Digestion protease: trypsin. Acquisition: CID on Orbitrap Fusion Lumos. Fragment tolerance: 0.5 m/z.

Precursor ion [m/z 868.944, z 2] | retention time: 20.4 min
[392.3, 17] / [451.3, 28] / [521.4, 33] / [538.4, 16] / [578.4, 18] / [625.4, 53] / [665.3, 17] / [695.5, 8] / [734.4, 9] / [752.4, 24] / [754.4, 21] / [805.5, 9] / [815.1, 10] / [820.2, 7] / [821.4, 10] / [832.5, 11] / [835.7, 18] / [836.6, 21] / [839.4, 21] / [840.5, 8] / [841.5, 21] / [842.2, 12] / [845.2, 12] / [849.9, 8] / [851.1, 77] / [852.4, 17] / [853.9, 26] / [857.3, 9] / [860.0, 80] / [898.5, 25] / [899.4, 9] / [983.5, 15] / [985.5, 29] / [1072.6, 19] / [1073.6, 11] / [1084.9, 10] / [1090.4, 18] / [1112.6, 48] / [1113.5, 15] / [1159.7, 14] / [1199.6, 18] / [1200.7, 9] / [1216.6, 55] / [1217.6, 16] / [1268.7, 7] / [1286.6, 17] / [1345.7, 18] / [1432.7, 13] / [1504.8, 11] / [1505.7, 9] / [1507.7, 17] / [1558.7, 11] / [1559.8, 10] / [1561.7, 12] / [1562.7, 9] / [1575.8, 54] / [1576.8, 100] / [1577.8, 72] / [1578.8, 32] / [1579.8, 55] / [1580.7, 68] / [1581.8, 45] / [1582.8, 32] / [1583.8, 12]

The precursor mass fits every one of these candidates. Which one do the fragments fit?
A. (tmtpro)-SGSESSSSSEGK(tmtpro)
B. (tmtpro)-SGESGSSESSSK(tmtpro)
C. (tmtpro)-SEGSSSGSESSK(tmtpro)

The answer is C, (tmtpro)-SEGSSSGSESSK(tmtpro). Matched fragment ions of the b and y series: 10 for A, 13 for B and 21 for C.

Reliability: confident, 99%
Fragment ions: 392.3 -> b1, 451.3 -> y1, 521.4 -> b2, 538.4 -> y2, 578.4 -> b3, 625.4 -> y3, 665.3 -> b4, 734.4 -> b5-H2O, 752.4 -> b5, 754.4 -> y4, 821.4 -> b6-H2O, 839.4 -> b6, 840.5 -> b6+i, 841.5 -> y5, 860.0 -> prec-H2O^2, 898.5 -> y6, 899.4 -> y6+i, 983.5 -> b8, 985.5 -> y7, 1072.6 -> y8, 1073.6 -> y8+i, 1112.6 -> b9, 1113.5 -> b9+i, 1159.7 -> y9, 1199.6 -> b10, 1200.7 -> b10+i, 1216.6 -> y10, 1217.6 -> y10+i, 1268.7 -> b11-H2O, 1286.6 -> b11, 1345.7 -> y11